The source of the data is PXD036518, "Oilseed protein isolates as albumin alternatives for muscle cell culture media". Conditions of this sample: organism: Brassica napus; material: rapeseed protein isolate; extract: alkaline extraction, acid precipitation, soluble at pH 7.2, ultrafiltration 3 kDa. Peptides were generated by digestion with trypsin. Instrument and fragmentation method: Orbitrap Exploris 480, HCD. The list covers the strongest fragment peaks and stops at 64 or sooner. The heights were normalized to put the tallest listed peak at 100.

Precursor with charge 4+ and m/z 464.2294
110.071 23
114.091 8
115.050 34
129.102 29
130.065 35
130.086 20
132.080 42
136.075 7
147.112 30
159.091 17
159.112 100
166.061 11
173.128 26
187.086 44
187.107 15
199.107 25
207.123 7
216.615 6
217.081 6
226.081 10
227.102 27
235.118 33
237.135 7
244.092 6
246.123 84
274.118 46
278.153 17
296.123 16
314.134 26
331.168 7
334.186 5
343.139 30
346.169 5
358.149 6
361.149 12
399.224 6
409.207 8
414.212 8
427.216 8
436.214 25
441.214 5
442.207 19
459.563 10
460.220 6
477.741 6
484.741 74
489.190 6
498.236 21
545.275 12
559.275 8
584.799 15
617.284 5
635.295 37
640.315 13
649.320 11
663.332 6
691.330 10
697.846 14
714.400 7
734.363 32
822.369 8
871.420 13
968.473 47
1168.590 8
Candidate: SWSVPESLPHVHGYMK 0.99
Mods: none | Elemental formula: C85H124N22O23S | Monoisotopic mass: 1852.8930 Da | Share of listed intensity explained: 75% | Backbone bonds with an ion: 13 of 15 | Precursor neutral mass: 1852.888 Da
Fragment ions:
| m/z | ion |
|---|---|
| 110.071 | immonium H |
| 129.102 | y1-H2O+ |
| 130.086 | y1-NH3+ |
| 136.075 | immonium Y |
| 147.112 | y1+ |
| 159.091 | immonium W |
| 159.112 | internal SV-CO |
| 187.107 | internal SV |
| 199.107 | internal PE-CO |
| 207.123 | internal PH-CO |
| 217.081 | internal ES |
| 227.102 | internal PE |
| 235.118 | internal PH |
| 237.135 | internal HV |
| 246.123 | a2+ |
| 274.118 | b2+ |
| 278.153 | y2+ |
| 296.123 | internal PES-H2O |
| 314.134 | internal PES |
| 334.186 | internal PHV |
| 343.139 | b3-H2O+ |
| 358.149 | internal HGY |
| 361.149 | b3+ |
| 427.216 | internal PESL |
| 436.214 | y7++ |
| 441.214 | y3+ |
| 442.207 | b4-H2O+ |
| 460.220 | b4+ |
| 484.741 | y8++ |
| 489.190 | internal HGYM |
| 498.236 | y4+ |
| 584.799 | y10++ |
| 635.295 | y5+ |
| 640.315 | y11-H2O++ |
| 649.320 | y11++ |
| 691.330 | internal PHVHGY |
| 697.846 | y12++ |
| 734.363 | y6+ |
| 871.420 | y7+ |
| 968.473 | y8+ |
| 1168.590 | y10+ |